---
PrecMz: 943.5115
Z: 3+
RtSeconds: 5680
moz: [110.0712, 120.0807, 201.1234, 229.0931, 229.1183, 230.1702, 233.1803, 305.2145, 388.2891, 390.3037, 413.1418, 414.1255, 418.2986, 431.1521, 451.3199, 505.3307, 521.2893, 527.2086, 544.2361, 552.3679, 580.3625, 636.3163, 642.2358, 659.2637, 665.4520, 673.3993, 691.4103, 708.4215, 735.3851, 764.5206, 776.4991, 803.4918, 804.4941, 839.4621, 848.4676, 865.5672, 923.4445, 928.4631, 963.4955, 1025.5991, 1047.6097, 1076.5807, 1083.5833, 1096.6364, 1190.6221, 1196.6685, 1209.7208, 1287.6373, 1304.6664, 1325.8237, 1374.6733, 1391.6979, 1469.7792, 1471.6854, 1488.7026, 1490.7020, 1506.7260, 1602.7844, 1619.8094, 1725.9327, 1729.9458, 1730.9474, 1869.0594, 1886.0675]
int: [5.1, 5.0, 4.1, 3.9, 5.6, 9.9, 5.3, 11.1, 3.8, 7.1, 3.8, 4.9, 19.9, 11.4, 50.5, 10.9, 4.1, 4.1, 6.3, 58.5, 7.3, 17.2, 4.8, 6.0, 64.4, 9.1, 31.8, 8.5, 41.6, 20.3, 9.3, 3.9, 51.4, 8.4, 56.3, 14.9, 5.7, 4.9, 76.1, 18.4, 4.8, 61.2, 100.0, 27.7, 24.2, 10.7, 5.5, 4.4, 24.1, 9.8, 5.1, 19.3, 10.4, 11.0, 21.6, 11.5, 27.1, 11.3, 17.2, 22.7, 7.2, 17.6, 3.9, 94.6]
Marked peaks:
201.12: internal-TV
229.09: internal-NN
229.12: internal-LD
305.21: tag ion
431.15: internal-NNSD
451.32: y1
521.29: b2
552.37: y2
636.32: b3
665.45: y3
735.39: b4
764.52: y4
848.47: b5
865.57: y5
963.50: b6
1025.60: y6
1076.58: b7
1096.64: y7
1190.62: b8
1209.72: y8
1287.64: b9-NH3
1304.67: b9
1374.67: b10-NH3
1391.70: b10
1488.70: b11-H2O
1506.73: b11
1602.78: b12-NH3
1619.81: b12
Peptide call: [+304.2071]-TDDVLDLNNSDLIAC[+57.0215]TVITK[+304.2071]
Match probability: 99%
PTMs: a TMTpro tag on the N-terminus, carbamidomethylation on C15 and a TMTpro tag on K20; Elemental formula: C109[13C]14H208N26[15N]4O42S; Monoisotopic mass: 2827.5134 Da; Precursor mass error: -0.3 ppm; Matched intensity: 57%; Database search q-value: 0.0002; Source protein: C-type lectin domain containing 16A (Clec16a, A0A8I5ZW56); Protein positions: 709-728; Species: Rattus norvegicus; Observed mass: 2827.513 Da; Order not shown by the fragments: T1-D2
Looks chimeric with: [+304.2071]-ISWIPFMQEK[+304.2071]/2 at m/z 944.04, with b2 505.33, y2 580.36, b3 691.41, y3 708.42, b4 804.49, y4 839.46, y6 1083.58, y7 1196.67, y9 1469.78

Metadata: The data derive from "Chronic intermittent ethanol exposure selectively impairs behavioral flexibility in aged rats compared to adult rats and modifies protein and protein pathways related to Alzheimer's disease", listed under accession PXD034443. Sample species: Rattus norvegicus. Protease used: trypsin. The mass spectrometer was Q Exactive HF.